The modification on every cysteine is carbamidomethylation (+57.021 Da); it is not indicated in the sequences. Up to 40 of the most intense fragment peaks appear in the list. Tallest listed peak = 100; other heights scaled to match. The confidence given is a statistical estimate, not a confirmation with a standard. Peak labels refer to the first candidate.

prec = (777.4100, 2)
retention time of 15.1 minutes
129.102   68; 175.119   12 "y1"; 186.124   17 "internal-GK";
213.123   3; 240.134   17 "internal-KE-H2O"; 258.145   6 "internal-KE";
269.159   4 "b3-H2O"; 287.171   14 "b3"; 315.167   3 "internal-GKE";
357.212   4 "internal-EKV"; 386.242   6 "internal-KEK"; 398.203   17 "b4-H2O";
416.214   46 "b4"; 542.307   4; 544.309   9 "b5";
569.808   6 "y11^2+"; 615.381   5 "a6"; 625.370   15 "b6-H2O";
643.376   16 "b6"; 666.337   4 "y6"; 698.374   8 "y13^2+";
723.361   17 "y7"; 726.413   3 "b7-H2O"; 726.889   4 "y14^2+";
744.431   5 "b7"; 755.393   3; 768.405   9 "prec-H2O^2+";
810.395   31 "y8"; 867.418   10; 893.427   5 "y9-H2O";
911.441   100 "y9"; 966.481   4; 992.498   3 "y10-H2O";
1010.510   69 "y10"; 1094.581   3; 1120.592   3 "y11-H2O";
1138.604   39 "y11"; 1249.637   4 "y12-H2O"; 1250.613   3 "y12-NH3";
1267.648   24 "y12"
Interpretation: TGKEKVTSGSTTTTR
Confidence: 0.99
Modifications: none
Formula: C62H112N20O26
Monoisotopic mass: 1552.8057 Da
Matched intensity: 85%
Bond coverage: 10 of 14
Residues whose order the peaks leave open: S10-T14

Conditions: Sampled organism(s): Homo sapiens. Sample conditions: material: breast tumour tissue (FFPE) spiked with super-SILAC mix. Digestion protease: trypsin. Fragmentation by HCD.